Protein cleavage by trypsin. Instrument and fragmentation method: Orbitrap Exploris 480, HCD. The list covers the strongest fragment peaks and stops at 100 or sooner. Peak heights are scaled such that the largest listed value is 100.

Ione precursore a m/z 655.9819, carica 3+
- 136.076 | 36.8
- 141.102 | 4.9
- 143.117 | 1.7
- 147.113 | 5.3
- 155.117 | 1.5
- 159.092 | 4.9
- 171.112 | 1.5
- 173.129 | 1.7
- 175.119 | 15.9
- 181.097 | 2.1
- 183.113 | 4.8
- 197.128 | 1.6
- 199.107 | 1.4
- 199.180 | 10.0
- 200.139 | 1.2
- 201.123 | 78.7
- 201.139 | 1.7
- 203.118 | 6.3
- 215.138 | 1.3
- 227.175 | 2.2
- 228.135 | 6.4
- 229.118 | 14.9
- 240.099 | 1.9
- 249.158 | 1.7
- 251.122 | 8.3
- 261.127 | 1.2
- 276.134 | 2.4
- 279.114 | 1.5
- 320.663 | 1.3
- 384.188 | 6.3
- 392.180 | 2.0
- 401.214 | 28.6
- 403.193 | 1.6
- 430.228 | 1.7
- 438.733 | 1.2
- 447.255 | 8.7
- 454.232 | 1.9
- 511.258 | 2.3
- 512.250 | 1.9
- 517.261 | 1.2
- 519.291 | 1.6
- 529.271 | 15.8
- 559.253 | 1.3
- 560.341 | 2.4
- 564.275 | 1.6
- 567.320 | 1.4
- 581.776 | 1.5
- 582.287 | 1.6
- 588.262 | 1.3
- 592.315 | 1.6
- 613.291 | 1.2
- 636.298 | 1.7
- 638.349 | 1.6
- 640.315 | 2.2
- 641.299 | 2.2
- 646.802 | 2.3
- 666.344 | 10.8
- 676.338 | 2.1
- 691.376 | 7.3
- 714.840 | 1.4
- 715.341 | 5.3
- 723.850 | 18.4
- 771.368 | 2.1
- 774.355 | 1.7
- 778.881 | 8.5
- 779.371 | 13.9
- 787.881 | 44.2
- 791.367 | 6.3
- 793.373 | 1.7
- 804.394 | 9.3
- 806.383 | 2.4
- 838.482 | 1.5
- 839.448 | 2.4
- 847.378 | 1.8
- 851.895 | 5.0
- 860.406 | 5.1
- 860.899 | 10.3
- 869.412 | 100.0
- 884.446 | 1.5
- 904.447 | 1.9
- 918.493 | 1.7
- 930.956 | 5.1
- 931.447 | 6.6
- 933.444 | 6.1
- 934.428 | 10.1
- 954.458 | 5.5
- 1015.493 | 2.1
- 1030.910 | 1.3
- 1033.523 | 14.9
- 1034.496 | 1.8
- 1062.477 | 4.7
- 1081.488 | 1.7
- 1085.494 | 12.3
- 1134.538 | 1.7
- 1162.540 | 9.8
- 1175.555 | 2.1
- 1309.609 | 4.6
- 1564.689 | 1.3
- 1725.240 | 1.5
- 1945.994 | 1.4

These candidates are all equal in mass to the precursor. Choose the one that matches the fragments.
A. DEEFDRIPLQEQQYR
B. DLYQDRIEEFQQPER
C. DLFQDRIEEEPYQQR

B
Count of matched b and y ions: 1 for A, 19 for B and 3 for C.

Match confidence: 99%
Assigned peaks:
y(13)++	869.412
a(2)	201.123
y(12)++	787.881
imm(Y)	136.076
y(3)	401.214
y(11)++	723.850
y(1)	175.119
y(4)	529.271
b(2)	229.118
y(12)-NH3++	779.371
y(10)++	666.344
y(13)-NH3++	860.899
b(9)	1162.540
y(6)	804.394
y(12)-H2O++	778.881
y(3)-NH3	384.188
b(6)	791.367
y(7)	933.444
y(11)-NH3++	715.341
y(13)-H2O++	860.406
y(8)	1062.477
b(10)	1309.609
int FQ	276.134
b(10)-NH3++	646.802
y(4)-H2O	511.258
y(5)-NH3	640.315
y(9)	1175.555
b(8)-H2O	1015.493
b(3)	392.180
b(7)	904.447
y(4)-NH3	512.250
b(6)-NH3	774.355
a(9)	1134.538
b(9)++	581.776
y(11)-H2O++	714.840
b(8)++	517.261